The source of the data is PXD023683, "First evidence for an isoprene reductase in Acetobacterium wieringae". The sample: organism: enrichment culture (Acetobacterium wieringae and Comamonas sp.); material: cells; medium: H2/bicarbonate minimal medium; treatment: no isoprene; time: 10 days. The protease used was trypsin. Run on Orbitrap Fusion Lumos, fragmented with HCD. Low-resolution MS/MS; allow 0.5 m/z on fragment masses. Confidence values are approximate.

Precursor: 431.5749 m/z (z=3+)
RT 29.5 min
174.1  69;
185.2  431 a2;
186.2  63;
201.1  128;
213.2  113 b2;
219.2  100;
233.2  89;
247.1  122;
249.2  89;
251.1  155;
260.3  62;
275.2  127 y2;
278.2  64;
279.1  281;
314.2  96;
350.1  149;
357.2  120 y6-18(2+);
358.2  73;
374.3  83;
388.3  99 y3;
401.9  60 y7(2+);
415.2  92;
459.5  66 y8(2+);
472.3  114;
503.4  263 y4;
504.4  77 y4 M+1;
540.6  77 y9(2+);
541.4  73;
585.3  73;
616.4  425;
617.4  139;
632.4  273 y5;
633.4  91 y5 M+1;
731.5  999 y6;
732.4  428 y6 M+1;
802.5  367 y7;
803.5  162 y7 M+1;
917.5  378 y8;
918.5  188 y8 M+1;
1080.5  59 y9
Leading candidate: VIYDAVEDIKK, probability 99%
Formula: C59H97N13O19; Precursor mass error: +0.4 ppm; Share of listed intensity explained: 63%; Bonds covered: 8 of 10; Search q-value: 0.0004